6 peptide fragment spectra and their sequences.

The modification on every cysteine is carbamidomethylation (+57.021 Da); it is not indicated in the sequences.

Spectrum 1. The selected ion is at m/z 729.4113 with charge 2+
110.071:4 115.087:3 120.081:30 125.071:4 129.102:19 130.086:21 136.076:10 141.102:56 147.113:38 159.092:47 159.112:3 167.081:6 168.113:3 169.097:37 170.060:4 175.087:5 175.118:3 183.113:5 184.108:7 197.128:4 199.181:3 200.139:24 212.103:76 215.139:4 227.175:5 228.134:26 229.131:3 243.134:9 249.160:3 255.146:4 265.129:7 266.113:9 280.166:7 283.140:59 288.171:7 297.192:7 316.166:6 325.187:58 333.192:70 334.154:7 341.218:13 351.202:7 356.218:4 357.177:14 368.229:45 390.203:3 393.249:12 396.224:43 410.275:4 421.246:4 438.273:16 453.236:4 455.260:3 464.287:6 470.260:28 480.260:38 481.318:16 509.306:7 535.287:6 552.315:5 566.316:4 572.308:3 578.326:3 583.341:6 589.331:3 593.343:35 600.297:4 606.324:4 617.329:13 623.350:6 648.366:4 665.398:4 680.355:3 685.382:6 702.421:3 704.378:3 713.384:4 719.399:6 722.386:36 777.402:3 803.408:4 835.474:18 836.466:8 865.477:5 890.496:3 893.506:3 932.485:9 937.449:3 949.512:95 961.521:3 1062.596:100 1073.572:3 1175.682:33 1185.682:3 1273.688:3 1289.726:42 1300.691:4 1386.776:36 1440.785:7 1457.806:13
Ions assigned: 147.113: y1, 333.192: y2, 480.260: y3, 593.343: y4, 722.386: y5, 835.474: y6, 949.512: y7, 1062.596: y8, 1175.682: y9, 1289.726: y10, 1386.776: y11, 169.097: b2, 283.140: b3, 396.224: b4, 509.306: b5, 623.350: b6, 865.477: b8, 129.102: y1-H2O, 130.086: y1-NH3, 316.166: y2-NH3, 704.378: y5-H2O, 932.485: y7-NH3, 685.382: y11-NH3^2+, 265.129: b3-H2O, 266.113: b3-NH3, 606.324: b6-NH3, 141.102: a2, 255.146: a3, 368.229: a4, 1457.806: precursor, 184.108: internal PN-CO, 199.181: internal LL-CO, 200.139: internal NL-CO, 212.103: internal PN, 215.139: internal IE-CO, 227.175: internal LL, 228.134: internal NL, 243.134: internal IE, 325.187: internal PNL, 334.154: internal FW, 341.218: internal NLL, 356.218: internal IEL, 357.177: internal NIE, 390.203: internal ELF, 438.273: internal PNLL, 455.260: internal NLLN, 470.260: internal LNIE, 552.315: internal PNLLN, 665.398: internal PNLLNI, 120.081: imm F, 159.092: imm W
Assignment: APNLLNIELFWK 99%
Source protein: Protein NDRG2 (ndrg2, Q5PR98)
Location: 224-235

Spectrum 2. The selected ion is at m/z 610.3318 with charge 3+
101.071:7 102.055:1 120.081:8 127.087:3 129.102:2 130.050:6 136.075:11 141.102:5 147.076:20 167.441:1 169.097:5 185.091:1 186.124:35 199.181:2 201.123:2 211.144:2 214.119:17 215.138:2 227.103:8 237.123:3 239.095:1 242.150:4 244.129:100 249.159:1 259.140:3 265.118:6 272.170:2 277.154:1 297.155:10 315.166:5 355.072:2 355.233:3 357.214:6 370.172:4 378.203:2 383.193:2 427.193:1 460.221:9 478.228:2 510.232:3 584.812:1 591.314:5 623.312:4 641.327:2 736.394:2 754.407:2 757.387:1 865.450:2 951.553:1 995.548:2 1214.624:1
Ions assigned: 147.076: y1, 244.129: y2, 357.214: y3, 214.119: b2, 315.166: b3, 478.228: b4, 591.314: b5, 130.050: y1-NH3, 227.103: y2-NH3, 297.155: b3-H2O, 460.221: b4-H2O, 757.387: b7-H2O, 186.124: a2, 185.091: internal PS, 201.123: internal VT, 211.144: internal LP, 215.138: internal TL, 237.123: internal TY-CO, 242.150: internal LQ, 249.159: internal YL-CO, 265.118: internal TY, 277.154: internal YL, 355.233: internal LLQ, 370.172: internal PSGQ, 378.203: internal TYL, 427.193: internal PSGQG, 101.071: imm Q, 136.075: imm Y
Assignment: NVTYLPSGQGTLLQLPQ 90%
Source protein: Prohibitin 1 isoform X1 (phb, A0AC58IDC6)
Location: 255-271

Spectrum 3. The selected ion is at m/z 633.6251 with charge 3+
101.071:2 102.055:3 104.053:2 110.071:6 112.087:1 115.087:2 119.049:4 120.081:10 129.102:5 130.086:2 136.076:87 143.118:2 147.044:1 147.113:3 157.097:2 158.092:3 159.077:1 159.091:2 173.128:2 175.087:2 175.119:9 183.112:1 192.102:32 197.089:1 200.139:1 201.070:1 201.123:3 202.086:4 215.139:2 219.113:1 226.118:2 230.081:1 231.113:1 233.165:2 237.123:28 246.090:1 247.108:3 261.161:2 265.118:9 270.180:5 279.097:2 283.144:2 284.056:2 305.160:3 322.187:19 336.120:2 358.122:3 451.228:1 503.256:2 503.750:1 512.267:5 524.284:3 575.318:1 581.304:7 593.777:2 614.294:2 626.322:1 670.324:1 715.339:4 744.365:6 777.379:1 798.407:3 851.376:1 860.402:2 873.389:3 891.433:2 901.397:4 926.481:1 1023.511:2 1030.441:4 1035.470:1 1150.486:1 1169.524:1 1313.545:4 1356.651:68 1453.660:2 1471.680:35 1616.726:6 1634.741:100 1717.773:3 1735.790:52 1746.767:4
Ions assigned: 175.119: y1, 322.187: y2, 451.228: y3, 226.118: y3^2+, 614.294: y4, 715.339: y5, 901.397: y7, 1030.441: y8, 593.777: y9^2+, 1356.651: y11, 1471.680: y12, 1634.741: y13, 1735.790: y14, 265.118: b2, 158.092: y1-NH3, 305.160: y2-NH3, 1169.524: y9-NH3, 1453.660: y12-H2O, 1616.726: y13-H2O, 1717.773: y14-H2O, 247.108: b2-H2O, 237.123: a2, 279.097: internal YD, 336.120: internal YDG, 102.055: imm E, 112.087: imm R-NH3, 120.081: imm F, 136.076: imm Y
Assignment: YTYDGLREGETYEFR 99%
Source protein: Titin isoform X1 (ttn.1, A0AC58GHJ4)
Location: 11055-11069

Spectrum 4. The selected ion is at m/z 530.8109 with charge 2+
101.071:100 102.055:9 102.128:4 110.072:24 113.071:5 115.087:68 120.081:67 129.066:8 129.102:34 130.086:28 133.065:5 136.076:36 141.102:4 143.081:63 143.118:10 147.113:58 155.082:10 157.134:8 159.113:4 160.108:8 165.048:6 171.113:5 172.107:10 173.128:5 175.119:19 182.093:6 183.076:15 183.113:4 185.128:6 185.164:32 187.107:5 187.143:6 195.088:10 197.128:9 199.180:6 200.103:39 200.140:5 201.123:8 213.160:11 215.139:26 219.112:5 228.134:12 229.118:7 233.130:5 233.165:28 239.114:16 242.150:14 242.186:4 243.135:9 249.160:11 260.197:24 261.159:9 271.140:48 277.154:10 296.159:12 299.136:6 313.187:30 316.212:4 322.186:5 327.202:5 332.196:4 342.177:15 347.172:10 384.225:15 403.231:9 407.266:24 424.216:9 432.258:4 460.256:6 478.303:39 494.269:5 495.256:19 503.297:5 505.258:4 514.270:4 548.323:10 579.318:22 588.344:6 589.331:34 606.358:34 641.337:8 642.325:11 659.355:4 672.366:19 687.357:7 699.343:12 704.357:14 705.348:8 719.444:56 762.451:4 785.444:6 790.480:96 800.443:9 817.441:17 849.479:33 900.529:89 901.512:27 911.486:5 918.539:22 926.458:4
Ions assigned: 147.113: y1, 260.197: y2, 407.266: y3, 478.303: y4, 606.358: y5, 719.444: y6, 790.480: y7, 918.539: y8, 143.081: b2, 271.140: b3, 342.177: b4, 129.102: y1-H2O, 130.086: y1-NH3, 242.186: y2-H2O, 589.331: y5-NH3, 901.512: y8-NH3, 115.087: a2, 313.187: internal QAL, 332.196: internal AFI, 347.172: internal QAF, 384.225: internal AQAL, 460.256: internal LQAF, 101.071: imm Q, 120.081: imm F
Assignment: AAQALQAFIK 99%
Source protein: Ribosomal L1 domain-containing protein 1 (rsl1d1, F1R8M8)
Location: 29-38

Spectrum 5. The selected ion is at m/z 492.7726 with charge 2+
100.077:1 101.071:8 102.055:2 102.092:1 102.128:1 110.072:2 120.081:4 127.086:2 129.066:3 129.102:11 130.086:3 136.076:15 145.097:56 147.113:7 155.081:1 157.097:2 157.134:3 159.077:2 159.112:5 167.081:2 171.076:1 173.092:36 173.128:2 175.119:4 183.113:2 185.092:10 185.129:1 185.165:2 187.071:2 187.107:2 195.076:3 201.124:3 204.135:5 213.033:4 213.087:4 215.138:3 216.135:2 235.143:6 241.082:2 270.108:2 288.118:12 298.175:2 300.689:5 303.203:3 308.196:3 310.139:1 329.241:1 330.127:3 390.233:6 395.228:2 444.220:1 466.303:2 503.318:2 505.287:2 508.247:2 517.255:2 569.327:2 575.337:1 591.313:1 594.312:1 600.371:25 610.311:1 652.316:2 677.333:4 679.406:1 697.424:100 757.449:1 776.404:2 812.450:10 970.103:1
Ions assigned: 147.113: y1, 204.135: y2, 303.203: y3, 390.233: y4, 503.318: y5, 600.371: y6, 300.689: y6^2+, 697.424: y7, 812.450: y8, 173.092: b2, 288.118: b3, 129.102: y1-H2O, 130.086: y1-NH3, 187.107: y2-NH3, 155.081: b2-H2O, 270.108: b3-H2O, 145.097: a2, 157.097: internal VG, 159.077: internal AD-CO, 173.128: internal LS-CO, 183.113: internal LS-H2O, 185.092: internal DP-CO, 187.071: internal AD, 201.124: internal LS, 213.087: internal DP, 298.175: internal PLS, 308.196: internal PPL, 310.139: internal DPP, 395.228: internal PPLS
Assignment: TADPPLSVGK 99%
Source protein: Titin isoform X1 (ttn.2, A0AC58GHF7)
Location: 22907-22916

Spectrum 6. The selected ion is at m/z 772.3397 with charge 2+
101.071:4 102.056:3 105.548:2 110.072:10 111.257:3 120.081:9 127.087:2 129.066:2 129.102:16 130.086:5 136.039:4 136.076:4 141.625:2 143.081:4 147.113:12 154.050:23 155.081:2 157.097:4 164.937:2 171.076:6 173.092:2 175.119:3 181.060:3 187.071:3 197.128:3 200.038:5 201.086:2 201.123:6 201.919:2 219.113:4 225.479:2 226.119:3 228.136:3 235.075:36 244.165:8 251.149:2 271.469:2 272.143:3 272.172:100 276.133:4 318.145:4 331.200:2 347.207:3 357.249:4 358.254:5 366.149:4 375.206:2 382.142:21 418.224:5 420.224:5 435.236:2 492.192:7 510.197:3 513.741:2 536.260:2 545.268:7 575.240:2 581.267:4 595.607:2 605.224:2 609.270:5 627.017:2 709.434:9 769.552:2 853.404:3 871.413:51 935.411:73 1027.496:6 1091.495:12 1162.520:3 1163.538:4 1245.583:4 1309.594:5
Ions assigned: 147.113: y1, 244.165: y2, 331.200: y3, 418.224: y4, 935.411: y9, 1091.495: y11, 1162.520: y12, 1309.594: y13, 235.075: b2, 382.142: b3, 510.197: b5, 609.270: b6, 129.102: y1-H2O, 130.086: y1-NH3, 871.413: y9-CH4SO, 1027.496: y11-CH4SO, 171.076: b2-CH4SO, 318.145: b3-CH4SO, 492.192: b5-H2O, 545.268: b6-CH4SO, 228.136: internal AGV, 276.133: internal FAG, 366.149: internal M(+15.99)FA, 605.224: internal PSM(+15.99)GES, 102.056: imm E, 120.081: imm F
Assignment: SM(+15.99)FAGVPSM(+15.99)GESSPK 99%
Source protein: Surfeit locus protein 4 (surf4, Q7SZQ7)
Location: 140-154

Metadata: Source species: Danio rerio. Peptides were generated by digestion with trypsin. Acquisition was done on Q Exactive. Peaks come from MaxQuant's processed lists, in which most multiply charged fragments are given as 1+.